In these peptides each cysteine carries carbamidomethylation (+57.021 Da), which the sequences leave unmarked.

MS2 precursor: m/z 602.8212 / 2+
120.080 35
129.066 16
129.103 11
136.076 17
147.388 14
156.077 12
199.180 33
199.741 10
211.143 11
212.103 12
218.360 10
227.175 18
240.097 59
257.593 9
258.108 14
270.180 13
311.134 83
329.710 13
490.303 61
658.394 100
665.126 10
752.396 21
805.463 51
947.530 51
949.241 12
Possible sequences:
  EQAAFPAPFVK - highly likely, 90%
Molecular formula: C58H85N13O15
Monoisotopic mass: 1203.6288 Da
Error: -0.8 ppm
Bonds covered: 4 of 10
Residues the ladder does not order: E1-Q2, P6-A7, P8-K11
Fragment ions: 658.39 (y6+) | 311.13 (b3-H2O+) | 490.30 (y4+) | 240.10 (b2-H2O+) | 947.53 (y9+) | 805.46 (y7+) | 120.08 (Imm-F) | 258.11 (b2+) | 129.10 (y1-H2O+)

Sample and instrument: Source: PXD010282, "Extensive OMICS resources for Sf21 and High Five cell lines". Species in the dataset: Spodoptera frugiperda and Trichoplusia ni. Conditions of this sample: strain: High Five; material: cells; extract: tryptic peptides, high pH reversed-phase prefractionated; method: MaxQuant Andromeda peak list, HCD FTMS. The protein sample was treated with trypsin for digestion. Peaks come from MaxQuant's processed lists, in which most multiply charged fragments are given as 1+.